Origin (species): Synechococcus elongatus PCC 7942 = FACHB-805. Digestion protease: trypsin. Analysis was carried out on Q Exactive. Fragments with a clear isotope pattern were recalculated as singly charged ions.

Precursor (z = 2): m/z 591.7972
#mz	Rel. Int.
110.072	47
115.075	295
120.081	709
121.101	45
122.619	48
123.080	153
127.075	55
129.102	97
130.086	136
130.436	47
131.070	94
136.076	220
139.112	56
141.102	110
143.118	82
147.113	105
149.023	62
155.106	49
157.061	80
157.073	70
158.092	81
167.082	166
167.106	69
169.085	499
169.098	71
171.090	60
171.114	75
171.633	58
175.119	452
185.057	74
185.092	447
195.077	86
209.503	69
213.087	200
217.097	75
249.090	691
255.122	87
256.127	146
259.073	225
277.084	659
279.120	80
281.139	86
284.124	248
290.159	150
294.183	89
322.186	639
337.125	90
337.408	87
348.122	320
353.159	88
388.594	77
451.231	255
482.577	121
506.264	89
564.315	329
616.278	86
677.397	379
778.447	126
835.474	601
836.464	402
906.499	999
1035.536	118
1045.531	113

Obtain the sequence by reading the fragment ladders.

In neutral form, the 2+ precursor at m/z 591.7972 has a mass of 1181.580 Da.

y ions read from the C-terminal end; the starting point is water plus a proton (19.018):
y1 175.119: +156.101 = R
y2 322.186: +147.067 = F
y3 451.231: +129.045 = E
y4 564.315: +113.084 = L/I
y5 677.397: +113.082 = L/I
y6 778.447: +101.050 = T
y7 835.474: +57.027 = G
y8 906.499: +71.025 = A
y9 1035.536: +129.037 = E
Subtracting the last y ion from MH+: 147.05 = M(+15.99)

The b ions, taken from the N-terminus, build up from a proton (1.007):
b2 277.084: +276.077 = a gap (could be E + M(+15.99), in either order)
b3 348.122: +71.038 = A

Record: peptide M[+15.9949]EAGTLIEFR, matched; mass 1181.575 Da, calculated. Caveat: nothing in these steps tells L from I.

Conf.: secure
Matched peaks: 906.499: y8, 120.081: imm(F), 249.090: a2, 277.084: b2, 322.186: y2, 835.474: y7, 175.119: y1, 677.397: y5, 564.315: y4, 348.122: b3, 451.231: y3, 284.124: b3-CH4SO, 259.073: b2-H2O, 213.087: b2-CH4SO, 778.447: y6, 1035.536: y9, 158.092: y1-NH3